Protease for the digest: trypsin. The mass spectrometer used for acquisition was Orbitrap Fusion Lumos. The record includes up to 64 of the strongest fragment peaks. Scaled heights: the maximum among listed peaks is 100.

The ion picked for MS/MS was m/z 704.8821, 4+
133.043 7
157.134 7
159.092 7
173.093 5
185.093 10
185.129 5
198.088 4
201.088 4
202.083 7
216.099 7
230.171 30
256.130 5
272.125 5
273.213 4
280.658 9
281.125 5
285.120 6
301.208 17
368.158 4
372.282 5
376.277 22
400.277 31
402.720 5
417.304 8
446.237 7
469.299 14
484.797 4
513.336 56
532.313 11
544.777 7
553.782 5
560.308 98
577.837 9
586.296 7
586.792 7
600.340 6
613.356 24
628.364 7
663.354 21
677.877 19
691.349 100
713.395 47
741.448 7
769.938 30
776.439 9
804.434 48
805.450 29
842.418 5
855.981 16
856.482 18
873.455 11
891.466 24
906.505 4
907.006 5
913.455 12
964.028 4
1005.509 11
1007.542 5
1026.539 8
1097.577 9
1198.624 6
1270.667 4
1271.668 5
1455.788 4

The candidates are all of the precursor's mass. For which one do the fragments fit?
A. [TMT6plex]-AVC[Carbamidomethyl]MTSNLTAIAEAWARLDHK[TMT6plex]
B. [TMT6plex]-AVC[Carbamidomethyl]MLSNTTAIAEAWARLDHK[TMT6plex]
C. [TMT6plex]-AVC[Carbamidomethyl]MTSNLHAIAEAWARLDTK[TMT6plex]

The answer is B, [TMT6plex]-AVC[Carbamidomethyl]MLSNTTAIAEAWARLDHK[TMT6plex]. A count of matched b and y ions gives 16 for A, 20 for B and 6 for C.

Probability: 99%
Identified fragments: y1 +K[TMT6plex] 376.277; y2 +H 513.336; y3 +D 628.364; y4 +L 741.448; y6++ +AR 484.797; y7++ +W 577.837; y8++ +A 613.356; y9++ +E 677.877; y10++ +A 713.395; y11++ +I 769.938; y12++ +A 805.450; y13++ +T 855.981; y14++ +T 906.505; b1 +[TMT6plex]-A 301.208; b2 +V 400.277; b3 +C[Carbamidomethyl] 560.308; b4 +M 691.349; b5 +L 804.434; b6 +S 891.466; b7 +N 1005.509; b6-H2O 873.455; a1 273.213; a2 372.282; a3 532.313; a4 663.354; a5 776.439; internal-AI-CO 157.134; internal-TA 173.093; internal-AI 185.129; internal-NT-H2O 198.088; internal-AE 201.088; internal-SN 202.083; internal-NT 216.099; internal-AEA 272.125; imm. C(cam) 133.043; imm. W 159.092; whole tag 230.171; y13++ M+1 856.482; y14++ M+1 907.006